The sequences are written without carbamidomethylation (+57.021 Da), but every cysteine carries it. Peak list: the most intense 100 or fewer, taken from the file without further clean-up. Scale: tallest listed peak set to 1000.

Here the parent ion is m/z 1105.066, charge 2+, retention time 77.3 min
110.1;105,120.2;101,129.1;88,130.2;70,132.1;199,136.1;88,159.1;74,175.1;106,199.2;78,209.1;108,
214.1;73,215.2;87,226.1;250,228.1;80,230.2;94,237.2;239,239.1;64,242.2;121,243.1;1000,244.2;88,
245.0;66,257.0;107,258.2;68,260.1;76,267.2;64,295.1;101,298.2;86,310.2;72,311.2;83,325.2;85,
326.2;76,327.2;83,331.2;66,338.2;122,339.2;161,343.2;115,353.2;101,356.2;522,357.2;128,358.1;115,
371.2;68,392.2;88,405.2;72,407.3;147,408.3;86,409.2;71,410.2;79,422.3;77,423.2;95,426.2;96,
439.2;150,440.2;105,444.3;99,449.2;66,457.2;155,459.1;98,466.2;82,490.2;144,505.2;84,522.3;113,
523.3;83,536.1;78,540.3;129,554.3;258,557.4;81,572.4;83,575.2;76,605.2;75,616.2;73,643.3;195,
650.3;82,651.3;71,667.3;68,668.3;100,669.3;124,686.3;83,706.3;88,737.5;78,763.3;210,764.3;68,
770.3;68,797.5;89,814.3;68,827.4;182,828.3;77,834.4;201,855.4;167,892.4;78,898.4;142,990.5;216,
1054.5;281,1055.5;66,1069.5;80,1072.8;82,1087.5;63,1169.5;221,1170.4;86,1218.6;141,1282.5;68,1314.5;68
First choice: NQLTTQQLINGVAGTDFM(ox)LK isolated at M+1 [90%]
PTMs: oxidation on M18
Explained intensity: 40%
Cleavages seen: 12 of 19
Residues the ladder does not order: N1-Q2, T5-Q6, L8-N10, G11-V12, T15-D16, L19-K20
Peaks accounted for:
  243.1 b2
  356.2 b3
  1054.5 y10
  554.3 y4
  226.1 b2-NH3
  827.4 y7
  339.2 b3-NH3
  457.2 b4
  439.2 b4-H2O
  407.3 y3
  898.4 y8
  540.3 b5-H2O
  357.2 b3 iso1
  669.3 y5 or b6-NH3
  338.2 b3-H2O
  242.2 y2-H2O
  120.2 imm F
  668.3 b6-H2O
  797.5 b7-NH3
  129.1 y1-H2O
  215.2 a2
  686.3 b6
  828.3 y7 iso1
  260.1 y2
  770.3 y6
  814.3 b7
  1055.5 y10 iso1

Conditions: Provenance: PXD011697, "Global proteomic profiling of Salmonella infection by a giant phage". Sample species: Salmonella phage SPN3US. The proteins were cleaved with trypsin. Instrument for these spectra: Orbitrap Fusion Lumos. Expect fragment mass errors of up to 0.5 m/z.